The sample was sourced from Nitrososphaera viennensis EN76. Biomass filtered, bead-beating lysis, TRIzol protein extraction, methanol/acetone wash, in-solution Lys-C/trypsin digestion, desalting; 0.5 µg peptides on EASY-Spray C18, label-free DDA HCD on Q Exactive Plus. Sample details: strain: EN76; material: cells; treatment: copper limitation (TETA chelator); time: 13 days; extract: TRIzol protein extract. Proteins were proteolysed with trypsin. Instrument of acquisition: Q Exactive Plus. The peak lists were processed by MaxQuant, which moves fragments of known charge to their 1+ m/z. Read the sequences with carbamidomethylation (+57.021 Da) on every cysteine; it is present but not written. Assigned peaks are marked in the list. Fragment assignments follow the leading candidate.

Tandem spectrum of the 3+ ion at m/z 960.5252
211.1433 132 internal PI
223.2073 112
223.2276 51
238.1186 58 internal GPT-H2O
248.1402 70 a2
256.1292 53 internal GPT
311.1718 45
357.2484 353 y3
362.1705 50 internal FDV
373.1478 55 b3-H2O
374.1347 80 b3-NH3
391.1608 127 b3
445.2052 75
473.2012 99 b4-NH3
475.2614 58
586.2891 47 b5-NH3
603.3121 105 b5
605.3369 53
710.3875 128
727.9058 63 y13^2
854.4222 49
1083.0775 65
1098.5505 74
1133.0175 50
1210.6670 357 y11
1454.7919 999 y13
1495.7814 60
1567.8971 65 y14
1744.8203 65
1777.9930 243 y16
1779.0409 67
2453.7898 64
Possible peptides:
- QFDVLIGPTMPILPFPIGEKVDDPLK	90%
PTMs: none
Calculated mass: 2878.5554 Da
Mass error: -0.6 ppm
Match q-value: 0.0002
Protein: Glutamyl-tRNA(Gln) amidotransferase subunit A (gatA, A0A060HQ21)
Residues: 388-413